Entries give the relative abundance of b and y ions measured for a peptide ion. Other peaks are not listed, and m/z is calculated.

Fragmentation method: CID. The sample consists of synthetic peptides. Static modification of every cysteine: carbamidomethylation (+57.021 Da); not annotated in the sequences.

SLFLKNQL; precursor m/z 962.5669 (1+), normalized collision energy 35
	348.192 | 42 b3
	374.203 | 4 y3
	461.276 | 41 b4
	502.298 | 37 y4
	589.371 | 19 b5
	615.382 | 40 y5
	703.414 | 72 b6
	762.451 | 45 y6
	831.472 | 100 b7

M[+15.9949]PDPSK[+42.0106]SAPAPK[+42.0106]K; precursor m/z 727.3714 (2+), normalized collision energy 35
	245.095 | 8 b2
	317.218 | 6 y2
	327.203 | 2 y6(2+)
	360.122 | 16 b3
	401.176 | 1 b7(2+)
	414.271 | 100 y3
	436.695 | 4 b8(2+)
	455.771 | 3 y8(2+)
	457.175 | 2 b4
	485.308 | 8 y4
	499.287 | 4 y9(2+)
	520.740 | 2 b10(2+)
	544.207 | 3 b5
	547.814 | 46 y10(2+)
	569.266 | 4 b11(2+)
	582.361 | 87 y5
	605.327 | 31 y11(2+)
	653.398 | 40 y6
	654.319 | 21 b12(2+)
	714.313 | 10 b6
	740.430 | 44 y7
	801.345 | 7 b7
	872.382 | 19 b8
	910.536 | 13 y8
	969.435 | 2 b9
	997.568 | 6 y9
	1040.472 | 41 b10
	1094.620 | 81 y10
	1137.525 | 1 b11
	1209.647 | 14 y11
	1306.700 | 4 y12
	1307.630 | 9 b12

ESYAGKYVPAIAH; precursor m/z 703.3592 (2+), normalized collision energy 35
	227.114 | 19 y2
	340.198 | 7 y3
	380.145 | 6 b3
	411.235 | 4 y4
	451.182 | 7 b4
	478.272 | 1 y9(2+)
	498.245 | 1 b9(2+)
	508.288 | 93 y5
	513.790 | 15 y10(2+)
	533.764 | 6 b10(2+)
	590.306 | 9 b11(2+)
	595.322 | 27 y11(2+)
	607.356 | 31 y6
	625.824 | 15 b12(2+)
	636.299 | 15 b6
	638.838 | 31 y12(2+)
	770.420 | 54 y7
	799.362 | 15 b7
	898.430 | 70 b8
	955.536 | 36 y9
	995.483 | 3 b9
	1026.573 | 9 y10
	1066.520 | 10 b10
	1179.604 | 40 b11
	1189.636 | 1 y11
	1250.642 | 100 b12

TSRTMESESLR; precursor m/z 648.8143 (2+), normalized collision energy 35
	288.203 | 15 y2
	289.142 | 2 b5(2+)
	296.158 | 2 y5(2+)
	345.188 | 10 b3
	375.235 | 37 y3
	397.179 | 1 b7(2+)
	426.200 | 5 y7(2+)
	446.236 | 5 b4
	461.700 | 3 b8(2+)
	476.724 | 1 y8(2+)
	504.278 | 100 y4
	505.216 | 28 b9(2+)
	554.774 | 15 y9(2+)
	561.758 | 13 b10(2+)
	577.276 | 16 b5
	591.310 | 98 y5
	598.290 | 14 y10(2+)
	706.319 | 49 b6
	720.352 | 20 y6
	793.351 | 14 b7
	851.393 | 37 y7
	922.393 | 58 b8
	952.440 | 44 y8
	1009.425 | 15 b9
	1108.542 | 2 y9
	1122.510 | 29 b10

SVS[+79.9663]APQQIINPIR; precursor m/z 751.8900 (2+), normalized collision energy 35
	288.203 | 4 y2
	354.106 | 9 b3
	363.237 | 1 y6(2+)
	385.256 | 59 y3
	425.143 | 3 b4
	491.296 | 3 y8(2+)
	499.299 | 100 y4
	522.196 | 5 b5
	539.822 | 38 y9(2+)
	575.341 | 17 y10(2+)
	612.383 | 47 y5
	650.255 | 5 b6
	658.840 | 52 y11(2+)
	708.374 | 17 y12(2+)
	725.467 | 23 y6
	778.313 | 1 b7
	853.525 | 9 y7
	891.397 | 4 b8
	981.584 | 7 y8
	1004.481 | 15 b9
	1078.637 | 99 y9
	1118.524 | 22 b10
	1149.674 | 8 y10
	1215.577 | 2 b11
	1316.672 | 2 y11
	1328.661 | 4 b12

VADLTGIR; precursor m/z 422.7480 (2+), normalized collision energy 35
	171.113 | 28 b2
	175.119 | 4 y1
	286.140 | 18 b3
	288.203 | 3 y2
	345.224 | 31 y3
	373.214 | 1 y7(2+)
	399.224 | 16 b4
	446.272 | 43 y4
	500.271 | 12 b5
	557.293 | 2 b6
	559.356 | 15 y5
	670.377 | 3 b7
	674.383 | 100 y6
	745.420 | 13 y7

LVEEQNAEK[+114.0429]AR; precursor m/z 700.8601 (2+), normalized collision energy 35
	213.160 | 7 b2
	246.156 | 19 y2
	342.202 | 8 b3
	344.690 | 2 y5(2+)
	465.741 | 6 y7(2+)
	471.245 | 10 b4
	488.294 | 49 y3
	530.263 | 8 y8(2+)
	578.286 | 6 b9(2+)
	594.784 | 77 y9(2+)
	599.304 | 22 b5
	617.337 | 44 y4
	644.318 | 100 y10(2+)
	688.374 | 33 y5
	713.346 | 7 b6
	784.384 | 14 b7
	802.417 | 57 y6
	913.426 | 20 b8
	930.475 | 37 y7
	1059.518 | 34 y8
	1155.564 | 14 b9
	1188.560 | 25 y9
	1226.601 | 14 b10

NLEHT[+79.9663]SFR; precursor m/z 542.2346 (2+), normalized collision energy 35
	175.119 | 15 y1
	228.134 | 41 b2
	247.622 | 9 b4(2+)
	295.620 | 1 y4(2+)
	322.187 | 20 y2
	338.129 | 2 b5(2+)
	357.177 | 30 b3
	364.150 | 8 y5(2+)
	381.645 | 4 b6(2+)
	409.219 | 40 y3
	428.671 | 32 y6(2+)
	455.179 | 5 b7(2+)
	485.213 | 100 y7(2+)
	590.233 | 11 y4
	675.250 | 4 b5
	727.292 | 50 y5
	762.282 | 3 b6
	856.335 | 31 y6
	909.350 | 9 b7

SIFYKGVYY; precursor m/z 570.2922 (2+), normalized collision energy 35
	182.081 | 19 y1
	201.123 | 23 b2
	345.145 | 20 y2
	348.192 | 7 b3
	396.700 | 2 y6(2+)
	398.224 | 3 b7(2+)
	470.234 | 30 y7(2+)
	479.755 | 35 b8(2+)
	501.234 | 8 y4
	511.255 | 4 b4
	526.776 | 4 y8(2+)
	629.329 | 6 y5
	639.350 | 4 b5
	696.372 | 1 b6
	792.393 | 17 y6
	795.440 | 23 b7
	939.461 | 100 y7
	958.503 | 40 b8

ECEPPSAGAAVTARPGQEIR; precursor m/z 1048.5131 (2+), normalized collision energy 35
	699.378 | 9 y6
	700.261 | 2 b6
	742.402 | 2 y15(2+)
	839.455 | 100 y17(2+)
	840.394 | 9 b17(2+)
	903.977 | 3 y18(2+)
	926.517 | 2 y8
	961.457 | 1 b19(2+)
	970.393 | 1 b10
	983.992 | 23 y19(2+)
	1027.564 | 2 y9
	1397.648 | 3 b14
	1808.823 | 4 b18
	1921.907 | 2 b19

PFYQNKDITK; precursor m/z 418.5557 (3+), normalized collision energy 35
	147.113 | 13 y1
	181.126 | 1 y3(2+)
	245.128 | 13 b2
	248.160 | 5 y2
	302.687 | 7 y5(2+)
	359.708 | 4 y6(2+)
	361.245 | 19 y3
	389.698 | 7 b6(2+)
	408.192 | 8 b3
	447.211 | 29 b7(2+)
	476.271 | 19 y4
	503.753 | 6 b8(2+)
	505.269 | 91 y8(2+)
	536.250 | 12 b4
	554.277 | 7 b9(2+)
	578.803 | 100 y9(2+)
	604.366 | 3 y5
	650.293 | 3 b5
	718.409 | 3 y6
	778.388 | 1 b6
	846.468 | 2 y7
	893.415 | 2 b7